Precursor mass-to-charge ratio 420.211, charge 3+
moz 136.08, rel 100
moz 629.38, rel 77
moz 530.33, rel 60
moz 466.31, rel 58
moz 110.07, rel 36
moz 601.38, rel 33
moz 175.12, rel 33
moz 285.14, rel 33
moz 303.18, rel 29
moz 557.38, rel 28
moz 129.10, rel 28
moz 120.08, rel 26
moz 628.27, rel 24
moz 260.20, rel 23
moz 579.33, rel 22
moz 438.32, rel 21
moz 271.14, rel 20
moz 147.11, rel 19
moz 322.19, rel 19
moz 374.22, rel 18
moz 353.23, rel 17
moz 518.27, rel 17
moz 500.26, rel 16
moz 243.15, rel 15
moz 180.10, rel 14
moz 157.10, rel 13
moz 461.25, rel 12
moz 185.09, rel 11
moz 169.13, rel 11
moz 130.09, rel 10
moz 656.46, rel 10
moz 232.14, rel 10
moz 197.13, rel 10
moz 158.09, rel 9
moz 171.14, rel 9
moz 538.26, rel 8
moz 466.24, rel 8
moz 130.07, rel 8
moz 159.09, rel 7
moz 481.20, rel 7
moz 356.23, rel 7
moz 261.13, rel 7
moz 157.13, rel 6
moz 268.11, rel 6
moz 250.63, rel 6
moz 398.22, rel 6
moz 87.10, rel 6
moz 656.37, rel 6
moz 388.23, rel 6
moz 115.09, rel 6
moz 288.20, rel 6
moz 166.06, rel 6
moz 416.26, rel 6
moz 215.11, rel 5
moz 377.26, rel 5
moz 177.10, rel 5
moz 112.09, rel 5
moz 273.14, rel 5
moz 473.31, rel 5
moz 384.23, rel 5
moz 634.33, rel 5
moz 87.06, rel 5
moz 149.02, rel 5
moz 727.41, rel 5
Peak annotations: {"110.07": "Imm-H", "112.09": "Imm-R-NH3", "120.08": "Imm-F", "158.09": "y1-NH3", "175.12": "y1", "215.11": "y2-NH3", "232.14": "y2", "250.63": "y6-H2O++", "285.14": "b2", "303.18": "y3", "374.22": "y4", "398.22": "b3", "461.25": "y5", "481.20": "internal HLDD", "500.26": "y6-H2O", "518.27": "y6", "628.27": "b5"}
Potential peptides: {"FHLDDLGSAAGR": "near certain"}
Formula: C54H83N17O18 | Calculated monoisotopic mass: 1257.6102 Da | Intensity explained: 28% | Backbone bonds with an ion: 9 of 11 | Protein match: Mycothiol-dependent maleylpyruvate isomerase metal-binding domain-containing protein (SRIMR7_37675, A0ABY3ZCN6) | Residues: 100-111 | Organism: Streptomyces rimosus | Observed mass: 1257.611 Da | Residues whose order the peaks leave open: F1-H2

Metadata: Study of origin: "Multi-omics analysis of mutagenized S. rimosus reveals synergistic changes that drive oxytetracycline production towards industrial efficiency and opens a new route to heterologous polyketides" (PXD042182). Taxon: Streptomyces rimosus subsp. rimosus. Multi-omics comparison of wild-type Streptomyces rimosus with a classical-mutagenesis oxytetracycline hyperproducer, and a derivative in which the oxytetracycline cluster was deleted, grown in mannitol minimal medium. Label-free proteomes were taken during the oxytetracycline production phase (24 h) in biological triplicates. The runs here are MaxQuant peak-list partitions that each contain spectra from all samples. Recorded for this sample: material: cells. Digestion was done with trypsin. Spectra were acquired on Q Exactive HF. These are deconvoluted peaks, so an ion of higher charge, the precursor included, can appear at its 1+ m/z.